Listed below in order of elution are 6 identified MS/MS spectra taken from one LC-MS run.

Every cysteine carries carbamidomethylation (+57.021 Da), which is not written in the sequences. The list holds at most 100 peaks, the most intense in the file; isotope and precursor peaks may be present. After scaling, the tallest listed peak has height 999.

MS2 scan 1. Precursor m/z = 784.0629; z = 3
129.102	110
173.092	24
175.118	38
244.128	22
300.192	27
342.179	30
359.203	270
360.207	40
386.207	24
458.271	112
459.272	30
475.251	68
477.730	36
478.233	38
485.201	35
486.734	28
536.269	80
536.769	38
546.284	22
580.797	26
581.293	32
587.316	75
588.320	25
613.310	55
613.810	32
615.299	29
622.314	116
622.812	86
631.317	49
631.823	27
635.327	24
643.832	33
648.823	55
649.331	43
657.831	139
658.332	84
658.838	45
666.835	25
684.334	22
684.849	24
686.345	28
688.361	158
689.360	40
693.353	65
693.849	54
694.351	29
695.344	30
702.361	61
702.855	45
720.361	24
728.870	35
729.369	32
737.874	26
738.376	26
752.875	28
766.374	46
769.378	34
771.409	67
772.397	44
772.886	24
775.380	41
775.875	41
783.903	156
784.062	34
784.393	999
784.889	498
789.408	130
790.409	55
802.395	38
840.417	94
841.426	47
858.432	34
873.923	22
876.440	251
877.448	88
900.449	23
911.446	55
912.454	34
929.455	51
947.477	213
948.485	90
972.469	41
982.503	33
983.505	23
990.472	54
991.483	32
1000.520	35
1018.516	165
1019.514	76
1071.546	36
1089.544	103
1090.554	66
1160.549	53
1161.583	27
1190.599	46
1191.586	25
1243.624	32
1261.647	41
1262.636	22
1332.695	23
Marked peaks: 175.118 is y1, 359.203 is y3, 458.271 is y4, 587.316 is y5, 688.361 is y6, 789.408 is y7, 876.440 is y8, 947.477 is y9, 1018.516 is y10, 1190.599 is y12, 475.251 is b5, 802.395 is b8, 990.472 is b10, 1089.544 is b11, 580.797 is b12^2, 631.317 is b13^2, 666.835 is b14^2, 737.874 is b16^2, 342.179 is y3-NH3, 386.207 is y7-H2O^2, 858.432 is y8-H2O, 972.469 is b10-H2O, 486.734 is b10-H2O^2, 536.269 is b11-H2O^2, 1243.624 is b13-H2O, 622.314 is b13-H2O^2, 657.831 is b14-H2O^2, 693.353 is b15-H2O^2, 728.870 is b16-H2O^2, 873.923 is b19-NH3^2, 784.062 is parent^3, 173.092 is int AT, 244.128 is int ATA, 615.299 is int PTESTV, 360.207 is y3 13C, 459.272 is y4 13C, 536.769 is b11-H2O^2 13C, 588.320 is y5 13C, 622.812 is b13-H2O^2 13C, 631.823 is b13^2 13C, 658.332 is b14-H2O^2 13C, 658.838 is b14-H2O^2 13C2, 689.360 is y6 13C, 693.849 is b15-H2O^2 13C, 694.351 is b15-H2O^2 13C2, 729.369 is b16-H2O^2 13C, 738.376 is b16^2 13C, 790.409 is y7 13C, 877.448 is y8 13C, 948.485 is y9 13C, 991.483 is b10 13C, 1019.514 is y10 13C, 1090.554 is b11 13C
Best match: KTSGTPTESTVATAAASTTEVPSR
Posterior probability: 99%
Molecular formula: C96H164N28O40 | Cleavages seen: 15 of 23

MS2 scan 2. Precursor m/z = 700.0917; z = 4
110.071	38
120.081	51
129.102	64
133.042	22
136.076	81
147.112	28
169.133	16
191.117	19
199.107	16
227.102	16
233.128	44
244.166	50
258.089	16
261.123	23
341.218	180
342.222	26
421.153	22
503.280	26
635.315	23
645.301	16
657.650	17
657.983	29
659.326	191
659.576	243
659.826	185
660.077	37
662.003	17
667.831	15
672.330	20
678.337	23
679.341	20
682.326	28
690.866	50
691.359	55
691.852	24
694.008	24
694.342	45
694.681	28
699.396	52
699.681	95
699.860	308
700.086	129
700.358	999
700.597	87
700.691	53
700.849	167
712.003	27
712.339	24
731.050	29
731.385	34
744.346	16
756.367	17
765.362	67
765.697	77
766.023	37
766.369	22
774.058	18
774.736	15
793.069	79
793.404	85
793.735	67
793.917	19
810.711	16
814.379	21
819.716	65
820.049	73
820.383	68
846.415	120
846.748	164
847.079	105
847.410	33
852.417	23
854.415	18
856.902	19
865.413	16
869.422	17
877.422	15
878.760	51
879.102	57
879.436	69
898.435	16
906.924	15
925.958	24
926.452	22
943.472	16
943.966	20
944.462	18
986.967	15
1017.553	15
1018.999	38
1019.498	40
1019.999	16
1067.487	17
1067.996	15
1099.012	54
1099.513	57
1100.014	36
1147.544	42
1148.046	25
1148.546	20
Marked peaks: 147.112 is y1, 244.166 is y2, 341.218 is y3, 690.866 is y12^2, 731.050 is y19^3, 774.058 is y20^3, 793.069 is y21^3, 846.415 is y22^3, 878.760 is y23^3, 659.326 is y23^4, 261.123 is b2, 421.153 is b3, 1067.487 is b18^2, 712.003 is b18^3, 744.346 is b19^3, 819.716 is b21^3, 129.102 is y1-H2O, 233.128 is a2, 700.086 is parent^4, 120.081 is F immonium, 133.042 is C(cam) immonium, 136.076 is Y immonium, 342.222 is y3 13C, 659.576 is y23^4 13C, 659.826 is y23^4 13C2, 660.077 is y23^4 13C3, 712.339 is b18^3 13C, 731.385 is y19^3 13C, 793.404 is y21^3 13C, 793.735 is y21^3 13C2, 820.049 is b21^3 13C, 820.383 is b21^3 13C2, 846.748 is y22^3 13C, 847.079 is y22^3 13C2, 847.410 is y22^3 13C3, 879.102 is y23^3 13C, 879.436 is y23^3 13C2, 1067.996 is b18^2 13C
Best match: YPCGEFSPRPPETRVSCLPPEPPK
Posterior probability: 99%
Molecular formula: C124H189N33O37S2 | Cleavages seen: 11 of 23

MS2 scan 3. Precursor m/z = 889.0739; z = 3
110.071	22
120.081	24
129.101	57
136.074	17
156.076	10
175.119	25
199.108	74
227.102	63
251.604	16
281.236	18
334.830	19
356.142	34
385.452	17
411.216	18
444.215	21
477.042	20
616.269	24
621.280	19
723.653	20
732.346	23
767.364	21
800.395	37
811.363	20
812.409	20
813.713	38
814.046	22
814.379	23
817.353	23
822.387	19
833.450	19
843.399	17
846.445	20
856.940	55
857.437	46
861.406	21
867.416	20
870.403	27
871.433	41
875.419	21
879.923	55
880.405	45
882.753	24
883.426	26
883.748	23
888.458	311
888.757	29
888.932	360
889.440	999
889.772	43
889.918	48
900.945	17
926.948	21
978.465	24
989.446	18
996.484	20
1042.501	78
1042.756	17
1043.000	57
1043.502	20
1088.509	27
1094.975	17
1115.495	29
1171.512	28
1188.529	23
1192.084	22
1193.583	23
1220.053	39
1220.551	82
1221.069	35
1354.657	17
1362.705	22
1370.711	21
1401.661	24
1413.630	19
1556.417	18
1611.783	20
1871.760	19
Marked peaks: 621.280 is y5, 1115.495 is y9, 1401.661 is y12, 822.387 is y14^2, 1042.501 is y18^2, 1171.512 is y20^2, 1220.053 is y21^2, 813.713 is y21^3, 227.102 is b2, 129.101 is y1-H2O, 767.364 is b14-NH3^2, 199.108 is a2, 110.071 is H immonium, 814.046 is y21^3 13C, 814.379 is y21^3 13C2, 1043.000 is y18^2 13C, 1043.502 is y18^2 13C2, 1220.551 is y21^2 13C
Best match: PEPEEPEDVLESAKHEEVEEESK
Posterior probability: 90%
Molecular formula: C112H173N27O48 | Cleavages seen: 7 of 22

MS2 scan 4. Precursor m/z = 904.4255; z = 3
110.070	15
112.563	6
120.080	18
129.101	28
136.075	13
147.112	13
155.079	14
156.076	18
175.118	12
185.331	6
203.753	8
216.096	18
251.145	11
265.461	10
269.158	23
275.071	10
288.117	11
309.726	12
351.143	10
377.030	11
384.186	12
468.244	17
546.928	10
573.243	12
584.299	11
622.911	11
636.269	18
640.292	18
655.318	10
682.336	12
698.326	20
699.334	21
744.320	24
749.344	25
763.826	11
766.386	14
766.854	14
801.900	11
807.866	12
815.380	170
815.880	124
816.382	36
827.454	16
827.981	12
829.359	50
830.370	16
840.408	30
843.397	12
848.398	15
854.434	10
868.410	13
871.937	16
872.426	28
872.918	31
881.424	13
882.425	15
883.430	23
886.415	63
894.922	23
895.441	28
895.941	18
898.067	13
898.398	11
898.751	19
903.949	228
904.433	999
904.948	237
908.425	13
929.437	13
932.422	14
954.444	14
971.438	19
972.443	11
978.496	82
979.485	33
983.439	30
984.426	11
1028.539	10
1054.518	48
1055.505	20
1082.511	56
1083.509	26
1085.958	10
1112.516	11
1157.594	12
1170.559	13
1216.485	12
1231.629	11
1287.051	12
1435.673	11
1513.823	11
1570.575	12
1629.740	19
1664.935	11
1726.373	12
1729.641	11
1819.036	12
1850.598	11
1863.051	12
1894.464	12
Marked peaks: 175.118 is y1, 744.320 is y6, 843.397 is y7, 766.854 is y13^2, 1629.740 is y14, 815.380 is y14^2, 829.359 is b7, 983.439 is b9, 1082.511 is b10, 954.444 is y8-NH3, 1054.518 is a10, 898.751 is parent-NH3^3, 136.075 is Y immonium, 815.880 is y14^2 13C, 816.382 is y14^2 13C2, 1083.509 is b10 13C
Best match: LREADEDPGVPPYDSVQVYGYEGR
Posterior probability: 90%
Molecular formula: C119H175N31O42 | Cleavages seen: 7 of 23

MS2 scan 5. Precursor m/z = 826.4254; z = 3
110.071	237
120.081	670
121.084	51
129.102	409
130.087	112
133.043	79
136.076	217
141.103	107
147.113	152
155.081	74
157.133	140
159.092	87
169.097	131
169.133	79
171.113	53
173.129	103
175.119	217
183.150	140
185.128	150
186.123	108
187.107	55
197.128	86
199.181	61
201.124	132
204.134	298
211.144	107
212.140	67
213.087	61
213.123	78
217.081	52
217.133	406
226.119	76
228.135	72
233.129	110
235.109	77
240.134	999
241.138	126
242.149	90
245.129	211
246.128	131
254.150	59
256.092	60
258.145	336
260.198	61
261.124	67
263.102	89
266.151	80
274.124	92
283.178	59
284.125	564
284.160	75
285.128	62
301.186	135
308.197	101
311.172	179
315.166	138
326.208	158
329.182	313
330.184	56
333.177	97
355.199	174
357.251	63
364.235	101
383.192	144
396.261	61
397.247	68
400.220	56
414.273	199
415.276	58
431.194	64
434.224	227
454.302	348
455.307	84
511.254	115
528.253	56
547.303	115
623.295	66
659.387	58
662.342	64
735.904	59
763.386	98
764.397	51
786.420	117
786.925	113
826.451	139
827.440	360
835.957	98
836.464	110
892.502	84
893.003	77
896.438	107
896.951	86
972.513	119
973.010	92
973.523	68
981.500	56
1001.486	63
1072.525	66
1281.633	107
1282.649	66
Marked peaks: 147.113 is y1, 204.134 is y2, 333.177 is y3, 434.224 is y4, 547.303 is y5, 662.342 is y6, 763.386 is y7, 981.500 is y9, 1281.633 is y12, 896.438 is y17^2, 258.145 is b3, 329.182 is b4, 129.102 is y1-H2O, 130.087 is y1-NH3, 186.123 is y2-H2O, 187.107 is y2-NH3, 315.166 is y3-H2O, 240.134 is b3-H2O, 311.172 is b4-H2O, 301.186 is a4, 284.125 is int PAD, 383.192 is int PADV, 431.194 is int FPAD, 511.254 is int PADVQ, 120.081 is F immonium, 121.084 is F immonium 13C, 241.138 is b3-H2O 13C, 285.128 is int PAD 13C, 330.184 is b4 13C
Best match: GSLALPFPADVQGKDAFTDITEGK
Posterior probability: 99%
Molecular formula: C111H173N27O37 | Cleavages seen: 12 of 23

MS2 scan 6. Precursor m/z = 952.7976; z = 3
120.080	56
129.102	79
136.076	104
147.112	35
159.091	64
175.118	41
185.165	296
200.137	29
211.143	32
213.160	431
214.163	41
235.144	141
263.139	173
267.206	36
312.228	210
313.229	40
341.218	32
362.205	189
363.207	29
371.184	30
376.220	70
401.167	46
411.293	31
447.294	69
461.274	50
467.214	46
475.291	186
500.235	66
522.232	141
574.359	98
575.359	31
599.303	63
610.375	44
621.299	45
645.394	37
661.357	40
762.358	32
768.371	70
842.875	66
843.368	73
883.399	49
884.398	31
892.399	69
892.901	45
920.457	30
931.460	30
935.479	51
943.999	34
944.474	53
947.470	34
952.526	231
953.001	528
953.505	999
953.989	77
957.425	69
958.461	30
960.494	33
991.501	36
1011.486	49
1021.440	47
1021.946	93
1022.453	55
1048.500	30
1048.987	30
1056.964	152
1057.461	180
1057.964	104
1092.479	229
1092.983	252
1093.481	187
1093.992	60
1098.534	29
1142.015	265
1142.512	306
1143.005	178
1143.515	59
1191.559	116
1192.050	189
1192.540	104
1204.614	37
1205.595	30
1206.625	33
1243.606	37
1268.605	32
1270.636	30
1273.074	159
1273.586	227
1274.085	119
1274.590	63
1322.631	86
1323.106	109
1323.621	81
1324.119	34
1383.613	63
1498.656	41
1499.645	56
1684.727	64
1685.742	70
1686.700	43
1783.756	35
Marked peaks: 147.112 is y1, 362.205 is y3, 522.232 is y4, 621.299 is y5, 768.371 is y6, 883.399 is y7, 1011.486 is y8, 1268.605 is y10, 1383.613 is y11, 1498.656 is y12, 1684.727 is y13, 842.875 is y13^2, 892.399 is y14^2, 1021.440 is y16^2, 1056.964 is y17^2, 1092.479 is y18^2, 1142.015 is y19^2, 1191.559 is y20^2, 1273.074 is y21^2, 1322.631 is y22^2, 213.160 is b2, 312.228 is b3, 475.291 is b4, 574.359 is b5, 129.102 is y1-H2O, 185.165 is a2, 447.294 is a4, 235.144 is int VY-CO, 263.139 is int VY, 341.218 is int VVAA, 376.220 is int LVY, 401.167 is int AAEE, 461.274 is int VYVV, 120.080 is F immonium, 136.076 is Y immonium, 159.091 is W immonium, 214.163 is b2 13C, 313.229 is b3 13C, 363.207 is y3 13C, 575.359 is b5 13C, 884.398 is y7 13C, 892.901 is y14^2 13C, 1021.946 is y16^2 13C, 1022.453 is y16^2 13C2, 1057.461 is y17^2 13C, 1057.964 is y17^2 13C2, 1092.983 is y18^2 13C, 1093.481 is y18^2 13C2, 1093.992 is y18^2 13C3, 1142.512 is y19^2 13C, 1143.005 is y19^2 13C2, 1143.515 is y19^2 13C3, 1273.586 is y21^2 13C, 1274.085 is y21^2 13C2, 1274.590 is y21^2 13C3, 1685.742 is y13 13C
Best match: VLVYVVAAEEVWDDEQKDFVCNTK
Posterior probability: 99%
Molecular formula: C128H194N30O42S | Cleavages seen: 19 of 23

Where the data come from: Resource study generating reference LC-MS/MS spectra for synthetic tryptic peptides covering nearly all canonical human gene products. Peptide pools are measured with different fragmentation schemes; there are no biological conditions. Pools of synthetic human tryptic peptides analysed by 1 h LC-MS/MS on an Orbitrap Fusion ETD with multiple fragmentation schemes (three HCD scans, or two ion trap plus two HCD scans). Ions fragmented via HCD. Origin: chemical peptide synthesis.